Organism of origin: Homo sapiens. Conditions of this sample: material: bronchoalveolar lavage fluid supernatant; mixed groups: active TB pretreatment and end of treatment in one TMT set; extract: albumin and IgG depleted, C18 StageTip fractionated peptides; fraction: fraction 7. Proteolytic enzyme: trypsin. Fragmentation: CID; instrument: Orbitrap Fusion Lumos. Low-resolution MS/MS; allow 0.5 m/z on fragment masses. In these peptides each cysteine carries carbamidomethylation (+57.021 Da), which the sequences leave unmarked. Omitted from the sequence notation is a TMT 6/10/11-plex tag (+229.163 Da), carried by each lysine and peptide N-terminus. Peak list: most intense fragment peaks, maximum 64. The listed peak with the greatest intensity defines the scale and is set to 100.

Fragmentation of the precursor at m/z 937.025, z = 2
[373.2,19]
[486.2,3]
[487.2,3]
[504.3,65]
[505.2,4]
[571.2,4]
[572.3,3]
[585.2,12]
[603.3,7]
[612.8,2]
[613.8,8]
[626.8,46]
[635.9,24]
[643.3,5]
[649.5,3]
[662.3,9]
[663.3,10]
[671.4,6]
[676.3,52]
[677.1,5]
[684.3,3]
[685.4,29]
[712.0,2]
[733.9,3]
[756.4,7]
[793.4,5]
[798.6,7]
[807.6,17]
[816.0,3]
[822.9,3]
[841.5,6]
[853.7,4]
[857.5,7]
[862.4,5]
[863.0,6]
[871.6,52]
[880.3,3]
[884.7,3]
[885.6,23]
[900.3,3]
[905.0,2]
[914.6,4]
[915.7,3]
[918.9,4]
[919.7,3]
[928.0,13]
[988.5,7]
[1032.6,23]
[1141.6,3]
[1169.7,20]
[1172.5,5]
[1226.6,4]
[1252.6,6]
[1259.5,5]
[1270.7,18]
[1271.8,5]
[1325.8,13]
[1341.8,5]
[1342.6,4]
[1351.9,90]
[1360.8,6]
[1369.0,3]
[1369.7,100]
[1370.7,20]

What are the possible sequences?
{"TLQALEFHTVPFQL": 0.99}

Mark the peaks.
487.2: y4-NH3, 504.3: y4, 505.2: y4 iso1, 585.2: b8 2+ or y5-H2O, 603.3: y5, 635.9: b9 2+, 643.3: b4, 685.4: b10 2+, 756.4: b5, 807.6: b12 2+, 841.5: y7, 857.5: a6, 871.6: b13 2+, 885.6: b6, 928.0: p-H2O 2+, 988.5: y8, 1032.6: b7, 1169.7: b8, 1252.6: b9-H2O, 1270.7: b9, 1271.8: b9 iso1, 1341.8: a10, 1351.9: b10-H2O, 1369.7: b10, 1370.7: b10 iso1

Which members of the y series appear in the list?
y4, y5, y7 and y8.

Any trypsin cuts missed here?
Zero missed sites.

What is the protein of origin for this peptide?
Galectin-3-binding protein (LGALS3BP, Q08380), residues 377 to 390.

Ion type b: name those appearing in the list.
b4, b5, b6, b7, b8, b9, b10, b12 and b13.